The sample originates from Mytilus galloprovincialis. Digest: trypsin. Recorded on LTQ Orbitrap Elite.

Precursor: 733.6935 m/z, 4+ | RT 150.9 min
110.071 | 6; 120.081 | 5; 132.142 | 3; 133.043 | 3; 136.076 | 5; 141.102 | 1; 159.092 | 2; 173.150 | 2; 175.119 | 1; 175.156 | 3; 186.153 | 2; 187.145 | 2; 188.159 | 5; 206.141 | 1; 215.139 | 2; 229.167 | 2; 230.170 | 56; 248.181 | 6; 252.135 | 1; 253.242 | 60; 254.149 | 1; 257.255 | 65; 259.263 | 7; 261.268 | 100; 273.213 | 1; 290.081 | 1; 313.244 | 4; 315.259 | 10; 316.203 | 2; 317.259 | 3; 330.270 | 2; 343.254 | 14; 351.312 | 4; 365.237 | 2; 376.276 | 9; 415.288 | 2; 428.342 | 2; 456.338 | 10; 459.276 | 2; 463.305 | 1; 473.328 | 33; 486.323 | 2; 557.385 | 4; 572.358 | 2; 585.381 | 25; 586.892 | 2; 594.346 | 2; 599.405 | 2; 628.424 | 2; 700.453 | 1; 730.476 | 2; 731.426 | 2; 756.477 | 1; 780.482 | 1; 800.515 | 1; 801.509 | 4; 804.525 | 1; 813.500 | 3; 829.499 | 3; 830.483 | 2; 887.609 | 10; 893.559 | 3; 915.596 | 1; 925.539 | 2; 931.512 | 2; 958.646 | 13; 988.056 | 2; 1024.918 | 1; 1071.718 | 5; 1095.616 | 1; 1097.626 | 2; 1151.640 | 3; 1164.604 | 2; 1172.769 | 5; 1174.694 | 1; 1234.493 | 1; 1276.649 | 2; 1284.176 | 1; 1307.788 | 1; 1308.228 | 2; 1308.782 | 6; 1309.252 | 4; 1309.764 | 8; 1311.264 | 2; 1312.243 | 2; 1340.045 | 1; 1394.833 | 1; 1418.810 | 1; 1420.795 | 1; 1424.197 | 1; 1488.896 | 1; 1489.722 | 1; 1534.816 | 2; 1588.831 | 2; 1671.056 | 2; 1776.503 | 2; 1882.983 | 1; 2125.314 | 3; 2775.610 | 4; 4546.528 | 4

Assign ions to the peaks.
mz,ion
230.170,tag ion
473.328,y2
585.381,b3
343.254,b1
958.646,y5
887.609,y4
315.259,a1
456.338,b2
376.276,y1
120.081,imm(F)
1172.769,y7
557.385,a3
801.509,a5
829.499,b5
133.043,imm(C(cam))
599.405,internal LAGK(tmt)
486.323,internal AGK(tmt)
428.342,a2
586.892,y7²⁺
731.426,y9²⁺

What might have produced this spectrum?
(tmt)-LLEPFK(tmt)GNLC(cam)ETLAGK(tmt)PK(tmt) (confident)

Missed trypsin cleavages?
The chain stayed uncut after K6, which makes 1.